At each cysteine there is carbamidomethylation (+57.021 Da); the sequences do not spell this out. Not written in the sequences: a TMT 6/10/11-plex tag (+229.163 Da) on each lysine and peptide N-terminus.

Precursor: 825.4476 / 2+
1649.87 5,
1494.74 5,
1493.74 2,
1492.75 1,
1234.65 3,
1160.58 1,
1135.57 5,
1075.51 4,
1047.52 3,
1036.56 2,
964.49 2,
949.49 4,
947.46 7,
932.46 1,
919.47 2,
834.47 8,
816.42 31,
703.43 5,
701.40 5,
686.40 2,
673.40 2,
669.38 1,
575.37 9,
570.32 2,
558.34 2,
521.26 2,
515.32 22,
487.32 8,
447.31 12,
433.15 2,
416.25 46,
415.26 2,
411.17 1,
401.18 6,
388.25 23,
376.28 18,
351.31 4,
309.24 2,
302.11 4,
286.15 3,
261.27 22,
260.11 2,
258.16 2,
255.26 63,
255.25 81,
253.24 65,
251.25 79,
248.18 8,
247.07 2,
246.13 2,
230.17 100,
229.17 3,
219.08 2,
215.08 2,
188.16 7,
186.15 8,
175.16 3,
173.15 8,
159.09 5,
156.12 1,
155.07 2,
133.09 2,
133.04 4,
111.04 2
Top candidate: WVWDMQQAK (99%)
Modifications: only the fixed ones
Formula: C71[13C]8H118N16[15N]2O18S
Mass error: +0.3 ppm
Bonds covered: 8 of 8
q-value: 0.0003
From protein: Cytochrome P450 family 8 subfamily B member 1, tandem duplicate 2 (A0A3Q2ECB1)
Protein's organism: Cyprinodon variegatus
Neutral mass: 1648.881 Da
Stretches of unproven order: none
Annotation:
* 159.09 = immonium W
* 230.17 = cleaved tag
* 376.28 = y(1)
* 388.25 = a(1)
* 401.18 = VWD internal
* 416.25 = b(1)
* 433.15 = WDM internal
* 447.31 = y(2)
* 487.32 = a(2)
* 515.32 = b(2)
* 558.34 = y(3)-NH3
* 575.37 = y(3)
* 673.40 = a(3)
* 686.40 = y(4)-NH3
* 701.40 = b(3)
* 703.43 = y(4)
* 816.42 = b(4)
* 834.47 = y(5)
* 919.47 = a(5)
* 932.46 = y(6)-NH3
* 947.46 = b(5)
* 949.49 = y(6)
* 1047.52 = a(6)
* 1075.51 = b(6)
* 1135.57 = y(7)
* 1234.65 = y(8)

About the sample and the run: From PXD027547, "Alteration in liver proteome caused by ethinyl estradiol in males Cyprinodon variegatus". Species sampled: Cyprinodon variegatus. The proteins underwent trypsin digestion. Instrument: LTQ Orbitrap Elite.